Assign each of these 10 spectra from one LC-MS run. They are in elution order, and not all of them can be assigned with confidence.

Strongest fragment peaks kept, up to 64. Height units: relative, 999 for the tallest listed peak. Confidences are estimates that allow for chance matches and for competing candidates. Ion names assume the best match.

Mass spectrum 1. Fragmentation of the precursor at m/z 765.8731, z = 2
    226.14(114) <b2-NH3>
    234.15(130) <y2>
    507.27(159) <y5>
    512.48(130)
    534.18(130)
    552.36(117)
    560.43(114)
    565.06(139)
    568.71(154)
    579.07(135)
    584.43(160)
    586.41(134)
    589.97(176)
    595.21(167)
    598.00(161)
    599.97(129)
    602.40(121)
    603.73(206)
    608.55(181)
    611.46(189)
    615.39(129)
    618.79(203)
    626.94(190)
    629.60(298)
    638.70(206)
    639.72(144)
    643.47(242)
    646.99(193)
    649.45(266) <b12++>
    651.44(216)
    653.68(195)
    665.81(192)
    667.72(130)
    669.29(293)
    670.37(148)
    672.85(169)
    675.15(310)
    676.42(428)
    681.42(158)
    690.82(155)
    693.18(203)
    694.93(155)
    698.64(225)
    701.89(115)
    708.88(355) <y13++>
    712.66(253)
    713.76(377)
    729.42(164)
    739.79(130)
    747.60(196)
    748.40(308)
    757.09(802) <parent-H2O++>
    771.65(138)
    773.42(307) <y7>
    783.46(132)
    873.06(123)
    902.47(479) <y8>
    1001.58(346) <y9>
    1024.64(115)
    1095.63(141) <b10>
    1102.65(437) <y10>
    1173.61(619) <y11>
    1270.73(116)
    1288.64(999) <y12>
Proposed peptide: NQN(deam)ATVEHEATTSK, 0.85
Chemical formula: C61H99N19O27 | Calculated monoisotopic mass: 1529.6958 Da | Mass error: +23.4 ppm | Matched intensity: 36% | Measured neutral mass: 1529.732 Da

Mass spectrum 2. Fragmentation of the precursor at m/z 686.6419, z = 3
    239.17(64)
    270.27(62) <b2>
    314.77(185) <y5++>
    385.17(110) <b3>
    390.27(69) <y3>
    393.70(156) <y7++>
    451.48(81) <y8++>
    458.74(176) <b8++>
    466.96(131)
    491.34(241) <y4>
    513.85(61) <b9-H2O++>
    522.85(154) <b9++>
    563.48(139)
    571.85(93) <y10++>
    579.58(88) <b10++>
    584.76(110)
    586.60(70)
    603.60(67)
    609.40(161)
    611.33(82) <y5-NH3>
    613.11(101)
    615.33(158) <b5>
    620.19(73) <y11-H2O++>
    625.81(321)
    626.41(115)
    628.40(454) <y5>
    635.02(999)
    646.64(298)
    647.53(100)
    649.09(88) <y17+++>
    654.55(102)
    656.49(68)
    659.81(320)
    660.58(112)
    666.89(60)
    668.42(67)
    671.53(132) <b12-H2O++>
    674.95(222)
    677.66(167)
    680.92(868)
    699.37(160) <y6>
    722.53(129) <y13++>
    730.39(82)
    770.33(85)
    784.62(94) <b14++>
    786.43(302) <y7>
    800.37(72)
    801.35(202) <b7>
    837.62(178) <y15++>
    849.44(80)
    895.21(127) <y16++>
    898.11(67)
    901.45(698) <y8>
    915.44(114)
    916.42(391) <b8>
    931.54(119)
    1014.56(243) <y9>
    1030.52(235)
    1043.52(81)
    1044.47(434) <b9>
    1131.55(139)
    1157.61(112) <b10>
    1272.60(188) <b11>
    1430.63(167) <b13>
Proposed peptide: LRN(deam)DDGEDQLDSAHTTNR, 0.98
Chemical formula: C80H128N28O36 | Calculated monoisotopic mass: 2056.9046 Da | Mass error: -0.4 ppm | Matched intensity: 51% | Measured neutral mass: 2056.904 Da

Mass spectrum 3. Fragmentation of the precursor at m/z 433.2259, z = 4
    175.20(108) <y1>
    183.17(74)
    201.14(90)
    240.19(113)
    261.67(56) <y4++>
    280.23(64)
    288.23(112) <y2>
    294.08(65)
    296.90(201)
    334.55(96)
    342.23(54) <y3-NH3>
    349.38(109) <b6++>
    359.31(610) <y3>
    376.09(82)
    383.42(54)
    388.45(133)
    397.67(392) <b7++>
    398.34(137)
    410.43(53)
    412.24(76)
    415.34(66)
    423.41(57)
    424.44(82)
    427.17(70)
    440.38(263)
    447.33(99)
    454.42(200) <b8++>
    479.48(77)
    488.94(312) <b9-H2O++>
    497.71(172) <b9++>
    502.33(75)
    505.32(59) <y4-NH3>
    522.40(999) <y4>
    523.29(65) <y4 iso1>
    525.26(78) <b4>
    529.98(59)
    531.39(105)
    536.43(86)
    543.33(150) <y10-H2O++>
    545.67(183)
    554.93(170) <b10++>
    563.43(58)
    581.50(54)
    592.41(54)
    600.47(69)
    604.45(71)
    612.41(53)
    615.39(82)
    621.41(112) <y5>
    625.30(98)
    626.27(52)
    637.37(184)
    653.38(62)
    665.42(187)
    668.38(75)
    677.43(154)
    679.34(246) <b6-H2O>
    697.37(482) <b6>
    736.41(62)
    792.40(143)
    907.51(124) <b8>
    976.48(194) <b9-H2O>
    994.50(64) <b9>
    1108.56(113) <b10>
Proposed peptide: SYHHTAPISNVYALR picked at isotope +1, 0.99
Chemical formula: C78H117N23O22 | Calculated monoisotopic mass: 1727.8744 Da | Matched intensity: 56% | Measured neutral mass: 1728.874 Da (M+1 peak)

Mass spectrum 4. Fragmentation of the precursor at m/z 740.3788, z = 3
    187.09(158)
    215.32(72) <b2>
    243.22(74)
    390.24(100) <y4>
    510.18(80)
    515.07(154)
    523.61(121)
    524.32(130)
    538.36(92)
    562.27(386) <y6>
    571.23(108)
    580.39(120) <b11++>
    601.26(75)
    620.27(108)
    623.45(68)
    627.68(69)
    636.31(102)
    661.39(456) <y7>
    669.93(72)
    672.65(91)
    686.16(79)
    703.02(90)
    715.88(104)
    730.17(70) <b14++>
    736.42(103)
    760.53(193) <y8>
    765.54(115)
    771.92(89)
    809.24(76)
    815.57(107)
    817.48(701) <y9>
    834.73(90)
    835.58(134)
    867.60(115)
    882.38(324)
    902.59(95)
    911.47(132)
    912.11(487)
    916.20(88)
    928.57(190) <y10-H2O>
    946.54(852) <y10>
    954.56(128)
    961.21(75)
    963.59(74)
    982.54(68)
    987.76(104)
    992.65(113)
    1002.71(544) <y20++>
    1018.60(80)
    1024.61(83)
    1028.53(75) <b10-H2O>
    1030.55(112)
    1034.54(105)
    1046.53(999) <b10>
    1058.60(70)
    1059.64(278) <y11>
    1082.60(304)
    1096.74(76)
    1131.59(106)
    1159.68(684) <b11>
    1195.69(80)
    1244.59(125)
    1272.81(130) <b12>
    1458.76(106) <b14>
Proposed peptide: TISGRDGETEILEGVVGDATAK picked at isotope +1, 0.99
Chemical formula: C92H156N26O37 | Calculated monoisotopic mass: 2217.1125 Da | Matched intensity: 52% | Measured neutral mass: 2218.115 Da (M+1 peak)

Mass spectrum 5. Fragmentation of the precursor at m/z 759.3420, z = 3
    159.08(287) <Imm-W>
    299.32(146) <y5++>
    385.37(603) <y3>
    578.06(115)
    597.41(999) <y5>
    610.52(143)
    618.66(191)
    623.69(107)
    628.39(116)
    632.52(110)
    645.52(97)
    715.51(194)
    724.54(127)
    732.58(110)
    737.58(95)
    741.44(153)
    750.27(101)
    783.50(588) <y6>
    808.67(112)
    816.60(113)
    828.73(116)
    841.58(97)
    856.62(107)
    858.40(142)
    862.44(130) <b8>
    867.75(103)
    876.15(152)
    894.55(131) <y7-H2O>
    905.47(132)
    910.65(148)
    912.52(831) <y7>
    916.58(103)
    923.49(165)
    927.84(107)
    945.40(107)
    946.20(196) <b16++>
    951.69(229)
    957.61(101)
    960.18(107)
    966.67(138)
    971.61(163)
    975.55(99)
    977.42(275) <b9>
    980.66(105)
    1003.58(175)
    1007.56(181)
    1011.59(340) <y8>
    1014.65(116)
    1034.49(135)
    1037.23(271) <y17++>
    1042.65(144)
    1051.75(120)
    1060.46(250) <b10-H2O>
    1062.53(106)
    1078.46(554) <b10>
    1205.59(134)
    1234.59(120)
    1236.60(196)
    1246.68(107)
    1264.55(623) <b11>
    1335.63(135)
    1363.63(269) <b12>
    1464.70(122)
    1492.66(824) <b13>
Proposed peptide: AMSGERDDDTWVEWPDPLR picked at isotope +1, 0.99
Chemical formula: C98H143N27O34S | Calculated monoisotopic mass: 2274.0011 Da | Matched intensity: 55% | Measured neutral mass: 2275.004 Da (M+1 peak)

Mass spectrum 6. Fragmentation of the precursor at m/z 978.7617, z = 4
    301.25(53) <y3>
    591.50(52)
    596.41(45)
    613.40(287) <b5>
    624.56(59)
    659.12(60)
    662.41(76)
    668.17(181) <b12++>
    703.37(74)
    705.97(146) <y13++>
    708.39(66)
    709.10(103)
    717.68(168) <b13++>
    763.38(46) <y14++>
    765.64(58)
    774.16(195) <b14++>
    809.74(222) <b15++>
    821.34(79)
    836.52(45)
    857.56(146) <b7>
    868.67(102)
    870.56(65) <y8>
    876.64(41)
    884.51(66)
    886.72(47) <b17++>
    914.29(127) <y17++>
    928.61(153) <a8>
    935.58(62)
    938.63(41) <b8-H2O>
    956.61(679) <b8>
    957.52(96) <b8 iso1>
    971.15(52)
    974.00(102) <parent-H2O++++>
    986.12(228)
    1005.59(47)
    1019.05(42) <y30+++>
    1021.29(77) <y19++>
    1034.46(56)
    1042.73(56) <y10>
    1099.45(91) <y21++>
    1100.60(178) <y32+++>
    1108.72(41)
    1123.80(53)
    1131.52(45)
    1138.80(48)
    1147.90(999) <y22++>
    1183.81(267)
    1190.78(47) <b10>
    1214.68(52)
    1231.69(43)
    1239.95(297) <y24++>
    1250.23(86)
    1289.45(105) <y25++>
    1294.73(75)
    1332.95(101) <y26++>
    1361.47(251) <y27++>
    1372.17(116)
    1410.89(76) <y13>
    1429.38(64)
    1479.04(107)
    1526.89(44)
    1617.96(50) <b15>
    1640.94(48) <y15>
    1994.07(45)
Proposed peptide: RVEIDPFVPHGSVLAPGVVDADDDIRVGDEVVIEGPK picked at isotope +1, 0.99
Chemical formula: C173H276N46O57 | Calculated monoisotopic mass: 3910.0112 Da | Matched intensity: 68% | Measured neutral mass: 3911.018 Da (M+1 peak)

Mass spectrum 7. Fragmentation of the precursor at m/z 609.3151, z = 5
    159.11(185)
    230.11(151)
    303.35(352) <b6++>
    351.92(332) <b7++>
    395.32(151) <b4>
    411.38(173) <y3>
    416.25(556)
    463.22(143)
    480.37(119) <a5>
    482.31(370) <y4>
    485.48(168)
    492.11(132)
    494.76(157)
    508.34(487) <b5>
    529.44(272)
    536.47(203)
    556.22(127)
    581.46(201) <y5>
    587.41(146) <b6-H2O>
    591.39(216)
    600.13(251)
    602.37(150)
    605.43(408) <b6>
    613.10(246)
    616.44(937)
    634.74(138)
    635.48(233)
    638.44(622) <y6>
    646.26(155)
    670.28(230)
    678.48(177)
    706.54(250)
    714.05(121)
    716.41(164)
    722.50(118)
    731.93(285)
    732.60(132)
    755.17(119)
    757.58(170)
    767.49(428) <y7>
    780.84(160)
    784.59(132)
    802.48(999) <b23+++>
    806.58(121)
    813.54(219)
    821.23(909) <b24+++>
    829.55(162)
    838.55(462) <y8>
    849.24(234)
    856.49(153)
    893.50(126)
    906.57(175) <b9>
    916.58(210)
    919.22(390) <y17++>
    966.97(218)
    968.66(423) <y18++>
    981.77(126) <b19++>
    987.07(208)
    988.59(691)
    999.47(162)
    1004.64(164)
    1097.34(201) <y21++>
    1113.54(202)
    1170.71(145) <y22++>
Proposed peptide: SGHLLPPFGEAVGERVADELEAEGVAVHR picked at isotope +1, 0.99
Chemical formula: C133H209N39O43 | Calculated monoisotopic mass: 3040.5366 Da | Matched intensity: 45% | Measured neutral mass: 3041.539 Da (M+1 peak)

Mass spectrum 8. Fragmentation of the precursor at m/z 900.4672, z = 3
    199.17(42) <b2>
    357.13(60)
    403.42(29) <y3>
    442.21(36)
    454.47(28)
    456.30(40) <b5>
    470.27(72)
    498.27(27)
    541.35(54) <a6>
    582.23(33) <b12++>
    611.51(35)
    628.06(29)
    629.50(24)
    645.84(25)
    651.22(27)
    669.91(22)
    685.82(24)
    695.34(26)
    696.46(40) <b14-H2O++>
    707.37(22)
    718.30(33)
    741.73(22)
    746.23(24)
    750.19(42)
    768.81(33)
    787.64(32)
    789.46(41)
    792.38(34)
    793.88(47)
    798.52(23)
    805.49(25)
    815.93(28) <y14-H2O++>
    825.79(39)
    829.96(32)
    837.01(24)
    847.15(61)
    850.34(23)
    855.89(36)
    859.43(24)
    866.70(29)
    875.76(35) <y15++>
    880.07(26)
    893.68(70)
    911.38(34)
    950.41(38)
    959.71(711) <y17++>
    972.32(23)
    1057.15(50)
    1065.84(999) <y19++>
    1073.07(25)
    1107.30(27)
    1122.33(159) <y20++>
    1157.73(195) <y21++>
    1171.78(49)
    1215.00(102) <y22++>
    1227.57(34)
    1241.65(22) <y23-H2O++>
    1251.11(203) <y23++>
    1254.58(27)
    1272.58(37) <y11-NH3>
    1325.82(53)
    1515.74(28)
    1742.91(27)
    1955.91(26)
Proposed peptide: VVADALPDPATLFVSNSMPVRDLDR picked at isotope +1, 0.65 / VVADALPDPATLFVSN(deam)SMPVRDLDR, 0.25
The 1 Da shift has two readings: isotope or deamidation.
Measured neutral mass: 2698.380 Da (M+1 peak)

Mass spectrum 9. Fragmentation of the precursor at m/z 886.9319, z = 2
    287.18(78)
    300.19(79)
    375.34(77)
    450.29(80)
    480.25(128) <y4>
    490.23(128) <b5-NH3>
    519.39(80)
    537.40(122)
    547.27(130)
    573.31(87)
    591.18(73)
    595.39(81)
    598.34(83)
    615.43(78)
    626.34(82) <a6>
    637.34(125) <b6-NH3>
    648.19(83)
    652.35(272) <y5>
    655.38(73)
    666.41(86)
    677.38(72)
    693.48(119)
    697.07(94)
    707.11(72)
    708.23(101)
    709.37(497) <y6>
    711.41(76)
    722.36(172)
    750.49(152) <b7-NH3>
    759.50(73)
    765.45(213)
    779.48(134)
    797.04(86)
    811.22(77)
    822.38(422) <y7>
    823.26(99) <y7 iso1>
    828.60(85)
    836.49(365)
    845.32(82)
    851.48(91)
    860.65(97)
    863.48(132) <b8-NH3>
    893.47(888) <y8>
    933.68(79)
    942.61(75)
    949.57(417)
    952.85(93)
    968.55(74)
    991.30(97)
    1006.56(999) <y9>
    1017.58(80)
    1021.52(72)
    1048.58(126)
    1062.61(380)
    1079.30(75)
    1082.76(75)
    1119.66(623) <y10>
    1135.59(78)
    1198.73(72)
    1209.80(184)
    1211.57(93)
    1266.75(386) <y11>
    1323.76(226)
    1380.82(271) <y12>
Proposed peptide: GDGYNFLLALGD(cam)SFAR, 0.25
Measured neutral mass: 1771.849 Da

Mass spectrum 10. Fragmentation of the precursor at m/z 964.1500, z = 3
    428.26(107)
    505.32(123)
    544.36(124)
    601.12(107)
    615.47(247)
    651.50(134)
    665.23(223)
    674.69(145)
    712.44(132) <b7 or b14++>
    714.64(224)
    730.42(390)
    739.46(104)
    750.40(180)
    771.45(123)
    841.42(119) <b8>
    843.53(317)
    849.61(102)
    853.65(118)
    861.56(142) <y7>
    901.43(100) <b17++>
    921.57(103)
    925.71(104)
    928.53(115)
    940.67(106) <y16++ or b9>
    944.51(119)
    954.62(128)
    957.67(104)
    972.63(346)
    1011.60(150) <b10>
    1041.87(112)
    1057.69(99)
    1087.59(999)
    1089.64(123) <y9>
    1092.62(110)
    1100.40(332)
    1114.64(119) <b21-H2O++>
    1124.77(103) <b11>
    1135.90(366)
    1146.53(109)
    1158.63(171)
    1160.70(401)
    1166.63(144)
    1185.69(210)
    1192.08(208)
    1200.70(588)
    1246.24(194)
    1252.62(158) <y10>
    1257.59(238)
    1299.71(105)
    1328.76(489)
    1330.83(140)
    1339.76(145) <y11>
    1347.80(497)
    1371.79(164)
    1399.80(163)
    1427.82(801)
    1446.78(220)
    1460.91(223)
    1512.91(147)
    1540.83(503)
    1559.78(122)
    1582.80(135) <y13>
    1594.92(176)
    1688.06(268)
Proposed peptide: (cam)-AGNVALEEVAIALDQSYDIDTVELER, 0.25 / AGNVALE(cam)EVAIALDQSYDIDTVELER, 0.05
The doubt is over which residue is modified.
Measured neutral mass: 2889.428 Da

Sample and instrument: Recorded for this sample: run type: fraction series; organism: Candidatus Nanohaloarchaeum antarcticus with Halorubrum lacusprofundi (enrichment co-culture); material: cells (whole cell protein extract); extract: SDS-PAGE gel slice, in-gel trypsin digest; fraction: gel slice 52-95 kDa. The peptides come from proteins digested with trypsin. The instrument in this experiment was Orbitrap Fusion Lumos. Low-resolution MS/MS; allow 0.5 m/z on fragment masses.